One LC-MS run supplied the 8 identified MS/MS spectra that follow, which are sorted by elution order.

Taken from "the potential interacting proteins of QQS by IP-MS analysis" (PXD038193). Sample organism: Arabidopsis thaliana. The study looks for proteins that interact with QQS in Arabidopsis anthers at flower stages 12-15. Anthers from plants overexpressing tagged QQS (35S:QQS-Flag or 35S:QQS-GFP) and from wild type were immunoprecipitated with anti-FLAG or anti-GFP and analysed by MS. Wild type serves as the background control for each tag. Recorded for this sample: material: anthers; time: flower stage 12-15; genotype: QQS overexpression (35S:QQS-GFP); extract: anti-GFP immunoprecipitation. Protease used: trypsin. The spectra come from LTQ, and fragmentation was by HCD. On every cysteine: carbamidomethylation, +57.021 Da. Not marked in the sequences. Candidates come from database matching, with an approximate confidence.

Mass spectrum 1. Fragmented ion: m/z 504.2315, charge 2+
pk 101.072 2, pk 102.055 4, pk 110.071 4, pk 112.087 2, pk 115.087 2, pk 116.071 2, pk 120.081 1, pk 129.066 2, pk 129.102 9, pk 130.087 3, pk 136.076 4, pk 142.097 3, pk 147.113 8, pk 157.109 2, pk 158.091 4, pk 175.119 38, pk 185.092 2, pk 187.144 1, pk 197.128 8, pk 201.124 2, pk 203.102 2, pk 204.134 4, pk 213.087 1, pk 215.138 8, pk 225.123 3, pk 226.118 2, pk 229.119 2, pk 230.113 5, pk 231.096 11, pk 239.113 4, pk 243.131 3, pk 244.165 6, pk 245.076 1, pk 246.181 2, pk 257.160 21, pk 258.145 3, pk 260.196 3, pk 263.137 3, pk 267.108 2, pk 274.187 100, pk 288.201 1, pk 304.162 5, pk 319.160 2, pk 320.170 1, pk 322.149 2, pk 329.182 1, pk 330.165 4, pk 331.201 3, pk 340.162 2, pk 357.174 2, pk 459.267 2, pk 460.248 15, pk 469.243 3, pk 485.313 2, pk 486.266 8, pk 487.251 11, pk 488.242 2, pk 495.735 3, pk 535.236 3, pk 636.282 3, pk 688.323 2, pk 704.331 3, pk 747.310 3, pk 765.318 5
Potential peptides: {"EIETSEDGK": "90%"}
Formula: C40H66N10O20
Bonds covered: 6 of 8
Neutral mass: 1006.448 Da
Peak identities:
pk 101.072 2 <unassigned>, pk 102.055 4 <a1>, pk 110.071 4 <unassigned>, pk 112.087 2 <unassigned>, pk 115.087 2 <unassigned>, pk 116.071 2 <unassigned>, pk 120.081 1 <unassigned>, pk 129.066 2 <unassigned>, pk 129.102 9 <y1-H2O>, pk 130.087 3 <y1-NH3>, pk 136.076 4 <unassigned>, pk 142.097 3 <unassigned>, pk 147.113 8 <y1>, pk 157.109 2 <unassigned>, pk 158.091 4 <unassigned>, pk 175.119 38 <unassigned>, pk 185.092 2 <unassigned>, pk 187.144 1 <unassigned>, pk 197.128 8 <unassigned>, pk 201.124 2 <unassigned>, pk 203.102 2 <unassigned>, pk 204.134 4 <y2>, pk 213.087 1 <unassigned>, pk 215.138 8 <a2>, pk 225.123 3 <b2-H2O>, pk 226.118 2 <unassigned>, pk 229.119 2 <unassigned>, pk 230.113 5 <unassigned>, pk 231.096 11 <unassigned>, pk 239.113 4 <unassigned>, pk 243.131 3 <b2>, pk 244.165 6 <unassigned>, pk 245.076 1 <unassigned>, pk 246.181 2 <unassigned>, pk 257.160 21 <unassigned>, pk 258.145 3 <unassigned>, pk 260.196 3 <unassigned>, pk 263.137 3 <unassigned>, pk 267.108 2 <unassigned>, pk 274.187 100 <unassigned>, pk 288.201 1 <unassigned>, pk 304.162 5 <unassigned>, pk 319.160 2 <y3>, pk 320.170 1 <unassigned>, pk 322.149 2 <unassigned>, pk 329.182 1 <unassigned>, pk 330.165 4 <unassigned>, pk 331.201 3 <unassigned>, pk 340.162 2 <unassigned>, pk 357.174 2 <unassigned>, pk 459.267 2 <unassigned>, pk 460.248 15 <unassigned>, pk 469.243 3 <unassigned>, pk 485.313 2 <unassigned>, pk 486.266 8 <unassigned>, pk 487.251 11 <unassigned>, pk 488.242 2 <unassigned>, pk 495.735 3 <unassigned>, pk 535.236 3 <y5>, pk 636.282 3 <y6>, pk 688.323 2 <unassigned>, pk 704.331 3 <unassigned>, pk 747.310 3 <y7-H2O>, pk 765.318 5 <y7>

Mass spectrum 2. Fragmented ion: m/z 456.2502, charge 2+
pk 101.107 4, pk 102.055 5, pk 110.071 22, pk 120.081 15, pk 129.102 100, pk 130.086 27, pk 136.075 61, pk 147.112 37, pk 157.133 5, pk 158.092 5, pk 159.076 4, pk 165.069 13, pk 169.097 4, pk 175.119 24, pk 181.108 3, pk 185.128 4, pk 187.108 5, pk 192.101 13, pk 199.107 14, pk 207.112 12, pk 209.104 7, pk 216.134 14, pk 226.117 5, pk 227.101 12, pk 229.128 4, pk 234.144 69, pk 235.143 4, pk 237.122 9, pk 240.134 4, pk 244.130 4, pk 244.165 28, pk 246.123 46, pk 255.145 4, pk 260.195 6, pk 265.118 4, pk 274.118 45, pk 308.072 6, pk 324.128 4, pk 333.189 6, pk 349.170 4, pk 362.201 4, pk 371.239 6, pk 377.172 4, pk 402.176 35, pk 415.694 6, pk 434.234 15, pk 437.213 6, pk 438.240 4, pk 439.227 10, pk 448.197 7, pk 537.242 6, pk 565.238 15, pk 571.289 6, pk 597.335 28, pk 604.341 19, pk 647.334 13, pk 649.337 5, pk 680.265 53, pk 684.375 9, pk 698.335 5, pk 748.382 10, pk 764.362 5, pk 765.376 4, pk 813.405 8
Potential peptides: {"HADLITNK": "90%"}
Formula: C39H66N12O13
Bonds covered: 5 of 7
Neutral mass: 910.486 Da
Peak identities:
pk 101.107 4 <Imm-K>, pk 102.055 5 <unassigned>, pk 110.071 22 <Imm-H>, pk 120.081 15 <unassigned>, pk 129.102 100 <y1-H2O>, pk 130.086 27 <y1-NH3>, pk 136.075 61 <unassigned>, pk 147.112 37 <y1>, pk 157.133 5 <unassigned>, pk 158.092 5 <unassigned>, pk 159.076 4 <unassigned>, pk 165.069 13 <unassigned>, pk 169.097 4 <unassigned>, pk 175.119 24 <unassigned>, pk 181.108 3 <a2>, pk 185.128 4 <unassigned>, pk 187.108 5 <unassigned>, pk 192.101 13 <unassigned>, pk 199.107 14 <unassigned>, pk 207.112 12 <unassigned>, pk 209.104 7 <b2>, pk 216.134 14 <unassigned>, pk 226.117 5 <unassigned>, pk 227.101 12 <unassigned>, pk 229.128 4 <unassigned>, pk 234.144 69 <unassigned>, pk 235.143 4 <unassigned>, pk 237.122 9 <unassigned>, pk 240.134 4 <unassigned>, pk 244.130 4 <y2-NH3>, pk 244.165 28 <unassigned>, pk 246.123 46 <unassigned>, pk 255.145 4 <unassigned>, pk 260.195 6 <unassigned>, pk 265.118 4 <unassigned>, pk 274.118 45 <unassigned>, pk 308.072 6 <unassigned>, pk 324.128 4 <b3>, pk 333.189 6 <unassigned>, pk 349.170 4 <unassigned>, pk 362.201 4 <y3>, pk 371.239 6 <unassigned>, pk 377.172 4 <unassigned>, pk 402.176 35 <unassigned>, pk 415.694 6 <unassigned>, pk 434.234 15 <unassigned>, pk 437.213 6 <b4>, pk 438.240 4 <unassigned>, pk 439.227 10 <unassigned>, pk 448.197 7 <unassigned>, pk 537.242 6 <unassigned>, pk 565.238 15 <unassigned>, pk 571.289 6 <unassigned>, pk 597.335 28 <unassigned>, pk 604.341 19 <unassigned>, pk 647.334 13 <unassigned>, pk 649.337 5 <unassigned>, pk 680.265 53 <unassigned>, pk 684.375 9 <unassigned>, pk 698.335 5 <unassigned>, pk 748.382 10 <unassigned>, pk 764.362 5 <unassigned>, pk 765.376 4 <b7>, pk 813.405 8 <unassigned>

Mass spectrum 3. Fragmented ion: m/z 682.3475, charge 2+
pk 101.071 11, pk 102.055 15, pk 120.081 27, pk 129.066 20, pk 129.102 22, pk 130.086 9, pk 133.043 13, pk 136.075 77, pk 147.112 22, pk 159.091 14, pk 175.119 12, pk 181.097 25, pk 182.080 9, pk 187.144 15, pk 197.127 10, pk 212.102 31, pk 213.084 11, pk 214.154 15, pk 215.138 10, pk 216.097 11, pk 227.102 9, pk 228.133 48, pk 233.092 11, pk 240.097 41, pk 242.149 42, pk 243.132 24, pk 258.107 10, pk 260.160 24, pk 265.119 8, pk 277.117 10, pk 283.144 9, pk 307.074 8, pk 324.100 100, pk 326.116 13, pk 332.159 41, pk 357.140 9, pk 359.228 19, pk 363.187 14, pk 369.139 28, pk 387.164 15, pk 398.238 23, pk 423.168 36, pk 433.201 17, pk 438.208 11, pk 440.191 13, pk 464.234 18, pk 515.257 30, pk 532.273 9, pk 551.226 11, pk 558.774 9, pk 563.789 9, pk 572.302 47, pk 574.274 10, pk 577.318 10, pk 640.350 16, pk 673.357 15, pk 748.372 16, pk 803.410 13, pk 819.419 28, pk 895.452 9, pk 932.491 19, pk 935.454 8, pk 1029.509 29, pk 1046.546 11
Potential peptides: {"YGPNLNQLTSEK": "99%"}
Formula: C59H94N16O21
Bonds covered: 7 of 11
Neutral mass: 1362.680 Da
Peak identities:
pk 101.071 11 <Imm-Q>, pk 102.055 15 <Imm-E>, pk 120.081 27 <unassigned>, pk 129.066 20 <unassigned>, pk 129.102 22 <y1-H2O>, pk 130.086 9 <y1-NH3>, pk 133.043 13 <unassigned>, pk 136.075 77 <Imm-Y>, pk 147.112 22 <y1>, pk 159.091 14 <unassigned>, pk 175.119 12 <unassigned>, pk 181.097 25 <unassigned>, pk 182.080 9 <unassigned>, pk 187.144 15 <unassigned>, pk 197.127 10 <unassigned>, pk 212.102 31 <unassigned>, pk 213.084 11 <unassigned>, pk 214.154 15 <unassigned>, pk 215.138 10 <unassigned>, pk 216.097 11 <unassigned>, pk 227.102 9 <unassigned>, pk 228.133 48 <unassigned>, pk 233.092 11 <unassigned>, pk 240.097 41 <unassigned>, pk 242.149 42 <unassigned>, pk 243.132 24 <unassigned>, pk 258.107 10 <unassigned>, pk 260.160 24 <unassigned>, pk 265.119 8 <unassigned>, pk 277.117 10 <unassigned>, pk 283.144 9 <unassigned>, pk 307.074 8 <unassigned>, pk 324.100 100 <unassigned>, pk 326.116 13 <unassigned>, pk 332.159 41 <unassigned>, pk 357.140 9 <unassigned>, pk 359.228 19 <unassigned>, pk 363.187 14 <y3>, pk 369.139 28 <unassigned>, pk 387.164 15 <unassigned>, pk 398.238 23 <unassigned>, pk 423.168 36 <unassigned>, pk 433.201 17 <unassigned>, pk 438.208 11 <unassigned>, pk 440.191 13 <unassigned>, pk 464.234 18 <y4>, pk 515.257 30 <y9-NH3²⁺>, pk 532.273 9 <unassigned>, pk 551.226 11 <unassigned>, pk 558.774 9 <unassigned>, pk 563.789 9 <y10-NH3²⁺>, pk 572.302 47 <y10²⁺>, pk 574.274 10 <unassigned>, pk 577.318 10 <y5>, pk 640.350 16 <unassigned>, pk 673.357 15 <unassigned>, pk 748.372 16 <unassigned>, pk 803.410 13 <unassigned>, pk 819.419 28 <y7>, pk 895.452 9 <unassigned>, pk 932.491 19 <unassigned>, pk 935.454 8 <unassigned>, pk 1029.509 29 <y9-NH3>, pk 1046.546 11 <y9>

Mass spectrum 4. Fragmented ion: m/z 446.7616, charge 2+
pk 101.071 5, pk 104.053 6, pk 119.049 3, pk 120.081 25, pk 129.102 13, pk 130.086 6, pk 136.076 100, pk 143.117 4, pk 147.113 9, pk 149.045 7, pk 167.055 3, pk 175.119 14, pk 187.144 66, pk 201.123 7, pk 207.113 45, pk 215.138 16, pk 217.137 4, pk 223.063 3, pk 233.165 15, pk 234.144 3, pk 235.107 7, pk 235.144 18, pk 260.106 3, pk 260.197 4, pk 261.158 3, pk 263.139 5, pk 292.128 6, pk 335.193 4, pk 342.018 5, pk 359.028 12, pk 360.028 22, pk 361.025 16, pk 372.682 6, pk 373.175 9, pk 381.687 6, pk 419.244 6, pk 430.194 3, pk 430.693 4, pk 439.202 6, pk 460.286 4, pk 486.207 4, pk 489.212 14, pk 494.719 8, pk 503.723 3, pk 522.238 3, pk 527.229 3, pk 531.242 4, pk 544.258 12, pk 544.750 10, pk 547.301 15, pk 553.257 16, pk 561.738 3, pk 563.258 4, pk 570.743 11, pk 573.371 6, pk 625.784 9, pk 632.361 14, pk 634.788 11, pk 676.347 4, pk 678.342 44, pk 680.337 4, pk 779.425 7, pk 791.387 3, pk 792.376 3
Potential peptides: {"LFSDGLLK": "90%"}
Formula: C42H69N9O12
Bonds covered: 4 of 7
Neutral mass: 891.509 Da
Peak identities:
pk 101.071 5 <unassigned>, pk 104.053 6 <unassigned>, pk 119.049 3 <unassigned>, pk 120.081 25 <Imm-F>, pk 129.102 13 <y1-H2O>, pk 130.086 6 <y1-NH3>, pk 136.076 100 <unassigned>, pk 143.117 4 <unassigned>, pk 147.113 9 <y1>, pk 149.045 7 <unassigned>, pk 167.055 3 <unassigned>, pk 175.119 14 <unassigned>, pk 187.144 66 <unassigned>, pk 201.123 7 <unassigned>, pk 207.113 45 <unassigned>, pk 215.138 16 <unassigned>, pk 217.137 4 <unassigned>, pk 223.063 3 <unassigned>, pk 233.165 15 <a2>, pk 234.144 3 <unassigned>, pk 235.107 7 <unassigned>, pk 235.144 18 <unassigned>, pk 260.106 3 <unassigned>, pk 260.197 4 <y2>, pk 261.158 3 <b2>, pk 263.139 5 <unassigned>, pk 292.128 6 <unassigned>, pk 335.193 4 <unassigned>, pk 342.018 5 <unassigned>, pk 359.028 12 <unassigned>, pk 360.028 22 <unassigned>, pk 361.025 16 <unassigned>, pk 372.682 6 <unassigned>, pk 373.175 9 <unassigned>, pk 381.687 6 <unassigned>, pk 419.244 6 <unassigned>, pk 430.194 3 <unassigned>, pk 430.693 4 <unassigned>, pk 439.202 6 <unassigned>, pk 460.286 4 <unassigned>, pk 486.207 4 <unassigned>, pk 489.212 14 <unassigned>, pk 494.719 8 <unassigned>, pk 503.723 3 <unassigned>, pk 522.238 3 <unassigned>, pk 527.229 3 <unassigned>, pk 531.242 4 <unassigned>, pk 544.258 12 <unassigned>, pk 544.750 10 <unassigned>, pk 547.301 15 <unassigned>, pk 553.257 16 <unassigned>, pk 561.738 3 <unassigned>, pk 563.258 4 <unassigned>, pk 570.743 11 <unassigned>, pk 573.371 6 <unassigned>, pk 625.784 9 <unassigned>, pk 632.361 14 <y6>, pk 634.788 11 <unassigned>, pk 676.347 4 <unassigned>, pk 678.342 44 <unassigned>, pk 680.337 4 <unassigned>, pk 779.425 7 <y7>, pk 791.387 3 <unassigned>, pk 792.376 3 <unassigned>

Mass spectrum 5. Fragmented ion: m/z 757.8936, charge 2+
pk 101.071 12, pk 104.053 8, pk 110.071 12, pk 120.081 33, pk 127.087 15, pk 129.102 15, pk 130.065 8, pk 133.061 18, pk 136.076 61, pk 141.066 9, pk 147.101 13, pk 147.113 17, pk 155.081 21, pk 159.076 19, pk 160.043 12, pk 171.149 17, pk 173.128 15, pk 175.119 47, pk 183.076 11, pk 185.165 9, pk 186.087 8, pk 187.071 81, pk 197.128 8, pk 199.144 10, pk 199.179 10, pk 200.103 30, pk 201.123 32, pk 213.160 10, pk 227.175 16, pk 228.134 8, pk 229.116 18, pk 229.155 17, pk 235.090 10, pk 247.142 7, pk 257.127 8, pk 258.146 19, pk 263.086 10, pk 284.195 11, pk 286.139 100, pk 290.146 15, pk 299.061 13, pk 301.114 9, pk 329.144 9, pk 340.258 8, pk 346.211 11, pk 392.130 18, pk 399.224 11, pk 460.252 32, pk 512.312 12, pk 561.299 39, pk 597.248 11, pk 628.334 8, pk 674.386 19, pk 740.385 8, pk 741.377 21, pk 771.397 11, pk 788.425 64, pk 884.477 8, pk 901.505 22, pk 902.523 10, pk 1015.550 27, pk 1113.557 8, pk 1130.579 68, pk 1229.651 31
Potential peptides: {"GEVVDNLNLTGLDR": "99%"}
Formula: C63H107N19O24
Bonds covered: 11 of 13
Neutral mass: 1513.773 Da
Peak identities:
pk 101.071 12 <unassigned>, pk 104.053 8 <unassigned>, pk 110.071 12 <unassigned>, pk 120.081 33 <unassigned>, pk 127.087 15 <unassigned>, pk 129.102 15 <unassigned>, pk 130.065 8 <unassigned>, pk 133.061 18 <unassigned>, pk 136.076 61 <unassigned>, pk 141.066 9 <unassigned>, pk 147.101 13 <unassigned>, pk 147.113 17 <unassigned>, pk 155.081 21 <unassigned>, pk 159.076 19 <a2>, pk 160.043 12 <unassigned>, pk 171.149 17 <internal VV-CO>, pk 173.128 15 <unassigned>, pk 175.119 47 <y1>, pk 183.076 11 <unassigned>, pk 185.165 9 <unassigned>, pk 186.087 8 <unassigned>, pk 187.071 81 <b2>, pk 197.128 8 <unassigned>, pk 199.144 10 <internal VV>, pk 199.179 10 <unassigned>, pk 200.103 30 <unassigned>, pk 201.123 32 <internal EV-CO>, pk 213.160 10 <unassigned>, pk 227.175 16 <unassigned>, pk 228.134 8 <internal NL>, pk 229.116 18 <internal EV>, pk 229.155 17 <unassigned>, pk 235.090 10 <unassigned>, pk 247.142 7 <unassigned>, pk 257.127 8 <unassigned>, pk 258.146 19 <a3>, pk 263.086 10 <unassigned>, pk 284.195 11 <unassigned>, pk 286.139 100 <b3>, pk 290.146 15 <y2>, pk 299.061 13 <unassigned>, pk 301.114 9 <unassigned>, pk 329.144 9 <internal VDN>, pk 340.258 8 <unassigned>, pk 346.211 11 <unassigned>, pk 392.130 18 <unassigned>, pk 399.224 11 <unassigned>, pk 460.252 32 <y4>, pk 512.312 12 <unassigned>, pk 561.299 39 <y5>, pk 597.248 11 <b6-NH3>, pk 628.334 8 <unassigned>, pk 674.386 19 <y6>, pk 740.385 8 <unassigned>, pk 741.377 21 <unassigned>, pk 771.397 11 <y7-NH3>, pk 788.425 64 <y7>, pk 884.477 8 <y8-NH3>, pk 901.505 22 <y8>, pk 902.523 10 <unassigned>, pk 1015.550 27 <y9>, pk 1113.557 8 <y10-NH3>, pk 1130.579 68 <y10>, pk 1229.651 31 <y11>

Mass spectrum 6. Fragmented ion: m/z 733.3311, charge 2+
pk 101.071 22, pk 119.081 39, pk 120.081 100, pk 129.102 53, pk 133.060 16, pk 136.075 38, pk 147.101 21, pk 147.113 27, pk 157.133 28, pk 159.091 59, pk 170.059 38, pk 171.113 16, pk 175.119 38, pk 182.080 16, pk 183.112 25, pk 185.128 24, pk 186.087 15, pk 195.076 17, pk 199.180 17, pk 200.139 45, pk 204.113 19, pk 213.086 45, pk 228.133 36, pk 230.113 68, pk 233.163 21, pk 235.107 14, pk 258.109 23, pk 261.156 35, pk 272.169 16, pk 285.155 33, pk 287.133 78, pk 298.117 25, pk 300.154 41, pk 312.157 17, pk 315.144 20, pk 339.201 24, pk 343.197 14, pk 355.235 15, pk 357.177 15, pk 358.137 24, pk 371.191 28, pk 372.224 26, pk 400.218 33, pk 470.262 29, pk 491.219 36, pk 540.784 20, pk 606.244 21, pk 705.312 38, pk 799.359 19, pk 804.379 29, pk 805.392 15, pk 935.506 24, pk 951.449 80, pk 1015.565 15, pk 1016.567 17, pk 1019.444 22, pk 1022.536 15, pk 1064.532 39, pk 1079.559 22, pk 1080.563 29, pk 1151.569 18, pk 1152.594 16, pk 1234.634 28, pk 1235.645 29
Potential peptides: {"LADFGYSTGMFEK": "90%"}
Formula: C67H96N14O21S
Bonds covered: 5 of 12
Neutral mass: 1464.648 Da
Peak identities:
pk 101.071 22 <unassigned>, pk 119.081 39 <unassigned>, pk 120.081 100 <Imm-F>, pk 129.102 53 <y1-H2O>, pk 133.060 16 <unassigned>, pk 136.075 38 <Imm-Y>, pk 147.101 21 <unassigned>, pk 147.113 27 <y1>, pk 157.133 28 <a2>, pk 159.091 59 <unassigned>, pk 170.059 38 <unassigned>, pk 171.113 16 <unassigned>, pk 175.119 38 <unassigned>, pk 182.080 16 <unassigned>, pk 183.112 25 <unassigned>, pk 185.128 24 <b2>, pk 186.087 15 <unassigned>, pk 195.076 17 <unassigned>, pk 199.180 17 <unassigned>, pk 200.139 45 <unassigned>, pk 204.113 19 <unassigned>, pk 213.086 45 <unassigned>, pk 228.133 36 <unassigned>, pk 230.113 68 <unassigned>, pk 233.163 21 <unassigned>, pk 235.107 14 <unassigned>, pk 258.109 23 <unassigned>, pk 261.156 35 <unassigned>, pk 272.169 16 <unassigned>, pk 285.155 33 <unassigned>, pk 287.133 78 <unassigned>, pk 298.117 25 <unassigned>, pk 300.154 41 <b3>, pk 312.157 17 <unassigned>, pk 315.144 20 <unassigned>, pk 339.201 24 <unassigned>, pk 343.197 14 <unassigned>, pk 355.235 15 <unassigned>, pk 357.177 15 <unassigned>, pk 358.137 24 <unassigned>, pk 371.191 28 <unassigned>, pk 372.224 26 <unassigned>, pk 400.218 33 <unassigned>, pk 470.262 29 <unassigned>, pk 491.219 36 <unassigned>, pk 540.784 20 <unassigned>, pk 606.244 21 <unassigned>, pk 705.312 38 <unassigned>, pk 799.359 19 <y7>, pk 804.379 29 <unassigned>, pk 805.392 15 <unassigned>, pk 935.506 24 <unassigned>, pk 951.449 80 <unassigned>, pk 1015.565 15 <unassigned>, pk 1016.567 17 <unassigned>, pk 1019.444 22 <y9>, pk 1022.536 15 <unassigned>, pk 1064.532 39 <unassigned>, pk 1079.559 22 <unassigned>, pk 1080.563 29 <unassigned>, pk 1151.569 18 <unassigned>, pk 1152.594 16 <unassigned>, pk 1234.634 28 <unassigned>, pk 1235.645 29 <unassigned>

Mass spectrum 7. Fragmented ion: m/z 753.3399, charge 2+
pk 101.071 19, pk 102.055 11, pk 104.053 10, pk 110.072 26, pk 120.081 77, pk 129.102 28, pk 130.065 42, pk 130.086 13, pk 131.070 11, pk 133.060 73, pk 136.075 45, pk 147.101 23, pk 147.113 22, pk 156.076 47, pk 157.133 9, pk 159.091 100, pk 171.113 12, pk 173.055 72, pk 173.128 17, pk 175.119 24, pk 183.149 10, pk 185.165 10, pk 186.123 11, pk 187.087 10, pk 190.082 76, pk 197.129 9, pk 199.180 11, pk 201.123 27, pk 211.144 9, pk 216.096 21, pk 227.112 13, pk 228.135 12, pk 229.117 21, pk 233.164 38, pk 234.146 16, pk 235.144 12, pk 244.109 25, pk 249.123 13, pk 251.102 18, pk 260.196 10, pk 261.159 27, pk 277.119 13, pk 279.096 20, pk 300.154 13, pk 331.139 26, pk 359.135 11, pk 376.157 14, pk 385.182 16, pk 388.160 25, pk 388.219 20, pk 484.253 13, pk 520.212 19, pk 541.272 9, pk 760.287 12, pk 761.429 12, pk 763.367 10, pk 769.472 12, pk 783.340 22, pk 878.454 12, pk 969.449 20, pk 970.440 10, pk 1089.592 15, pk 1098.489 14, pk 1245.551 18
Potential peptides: {"DYMAFFNSAAPGSK": "90%"}
Formula: C68H96N16O21S
Bonds covered: 5 of 13
Neutral mass: 1504.665 Da
Peak identities:
pk 101.071 19 <unassigned>, pk 102.055 11 <unassigned>, pk 104.053 10 <Imm-M>, pk 110.072 26 <unassigned>, pk 120.081 77 <Imm-F>, pk 129.102 28 <y1-H2O>, pk 130.065 42 <unassigned>, pk 130.086 13 <y1-NH3>, pk 131.070 11 <unassigned>, pk 133.060 73 <unassigned>, pk 136.075 45 <Imm-Y>, pk 147.101 23 <unassigned>, pk 147.113 22 <y1>, pk 156.076 47 <unassigned>, pk 157.133 9 <unassigned>, pk 159.091 100 <unassigned>, pk 171.113 12 <unassigned>, pk 173.055 72 <unassigned>, pk 173.128 17 <unassigned>, pk 175.119 24 <unassigned>, pk 183.149 10 <unassigned>, pk 185.165 10 <unassigned>, pk 186.123 11 <unassigned>, pk 187.087 10 <unassigned>, pk 190.082 76 <unassigned>, pk 197.129 9 <unassigned>, pk 199.180 11 <unassigned>, pk 201.123 27 <unassigned>, pk 211.144 9 <unassigned>, pk 216.096 21 <unassigned>, pk 227.112 13 <unassigned>, pk 228.135 12 <unassigned>, pk 229.117 21 <unassigned>, pk 233.164 38 <unassigned>, pk 234.146 16 <y2>, pk 235.144 12 <unassigned>, pk 244.109 25 <unassigned>, pk 249.123 13 <unassigned>, pk 251.102 18 <a2>, pk 260.196 10 <unassigned>, pk 261.159 27 <unassigned>, pk 277.119 13 <unassigned>, pk 279.096 20 <b2>, pk 300.154 13 <unassigned>, pk 331.139 26 <unassigned>, pk 359.135 11 <unassigned>, pk 376.157 14 <unassigned>, pk 385.182 16 <unassigned>, pk 388.160 25 <unassigned>, pk 388.219 20 <y4>, pk 484.253 13 <unassigned>, pk 520.212 19 <unassigned>, pk 541.272 9 <unassigned>, pk 760.287 12 <unassigned>, pk 761.429 12 <unassigned>, pk 763.367 10 <unassigned>, pk 769.472 12 <unassigned>, pk 783.340 22 <unassigned>, pk 878.454 12 <y9>, pk 969.449 20 <unassigned>, pk 970.440 10 <unassigned>, pk 1089.592 15 <unassigned>, pk 1098.489 14 <unassigned>, pk 1245.551 18 <unassigned>

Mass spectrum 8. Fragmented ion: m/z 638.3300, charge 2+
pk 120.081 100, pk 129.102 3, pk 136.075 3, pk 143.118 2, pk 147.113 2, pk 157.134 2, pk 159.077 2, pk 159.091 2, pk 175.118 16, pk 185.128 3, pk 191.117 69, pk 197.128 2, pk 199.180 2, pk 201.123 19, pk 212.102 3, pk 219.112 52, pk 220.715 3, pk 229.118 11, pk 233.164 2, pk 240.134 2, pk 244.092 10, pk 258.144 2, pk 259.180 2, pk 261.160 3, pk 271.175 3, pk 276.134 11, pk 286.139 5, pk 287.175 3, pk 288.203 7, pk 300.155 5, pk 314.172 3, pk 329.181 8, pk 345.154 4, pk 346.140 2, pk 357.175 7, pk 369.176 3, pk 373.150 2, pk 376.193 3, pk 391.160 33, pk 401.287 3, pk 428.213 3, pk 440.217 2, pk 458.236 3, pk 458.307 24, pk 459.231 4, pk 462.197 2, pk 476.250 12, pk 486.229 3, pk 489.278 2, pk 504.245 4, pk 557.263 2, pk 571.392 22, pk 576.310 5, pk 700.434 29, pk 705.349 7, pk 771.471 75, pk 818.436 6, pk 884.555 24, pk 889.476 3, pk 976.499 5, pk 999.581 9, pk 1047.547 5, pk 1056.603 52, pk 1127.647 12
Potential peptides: {"DIASALESISNR": "90%"}
Formula: C52H90N16O21
Bonds covered: 9 of 11
Neutral mass: 1274.645 Da
Peak identities:
pk 120.081 100 <unassigned>, pk 129.102 3 <unassigned>, pk 136.075 3 <unassigned>, pk 143.118 2 <unassigned>, pk 147.113 2 <unassigned>, pk 157.134 2 <unassigned>, pk 159.077 2 <unassigned>, pk 159.091 2 <unassigned>, pk 175.118 16 <y1>, pk 185.128 3 <unassigned>, pk 191.117 69 <unassigned>, pk 197.128 2 <unassigned>, pk 199.180 2 <unassigned>, pk 201.123 19 <a2>, pk 212.102 3 <unassigned>, pk 219.112 52 <unassigned>, pk 220.715 3 <unassigned>, pk 229.118 11 <b2>, pk 233.164 2 <unassigned>, pk 240.134 2 <unassigned>, pk 244.092 10 <unassigned>, pk 258.144 2 <unassigned>, pk 259.180 2 <unassigned>, pk 261.160 3 <unassigned>, pk 271.175 3 <unassigned>, pk 276.134 11 <unassigned>, pk 286.139 5 <unassigned>, pk 287.175 3 <unassigned>, pk 288.203 7 <unassigned>, pk 300.155 5 <b3>, pk 314.172 3 <unassigned>, pk 329.181 8 <unassigned>, pk 345.154 4 <unassigned>, pk 346.140 2 <unassigned>, pk 357.175 7 <unassigned>, pk 369.176 3 <b4-H2O>, pk 373.150 2 <unassigned>, pk 376.193 3 <y3>, pk 391.160 33 <unassigned>, pk 401.287 3 <unassigned>, pk 428.213 3 <unassigned>, pk 440.217 2 <b5-H2O>, pk 458.236 3 <unassigned>, pk 458.307 24 <unassigned>, pk 459.231 4 <unassigned>, pk 462.197 2 <unassigned>, pk 476.250 12 <unassigned>, pk 486.229 3 <unassigned>, pk 489.278 2 <y4>, pk 504.245 4 <unassigned>, pk 557.263 2 <unassigned>, pk 571.392 22 <unassigned>, pk 576.310 5 <y5>, pk 700.434 29 <unassigned>, pk 705.349 7 <y6>, pk 771.471 75 <unassigned>, pk 818.436 6 <y7>, pk 884.555 24 <unassigned>, pk 889.476 3 <y8>, pk 976.499 5 <y9>, pk 999.581 9 <unassigned>, pk 1047.547 5 <y10>, pk 1056.603 52 <unassigned>, pk 1127.647 12 <unassigned>
Probably mixed in: FAGDIAEIGIIR (2+), giving 219.112 is b2 | 276.134 is b3 | 288.203 is y2 | 391.160 is b4 | 401.287 is y3 | 458.307 is y4 | 504.245 is b5 | 571.392 is y5 | 700.434 is y6 | 771.471 is y7 | 884.555 is y8 | 999.581 is y9 | 1056.603 is y10 | 1127.647 is y11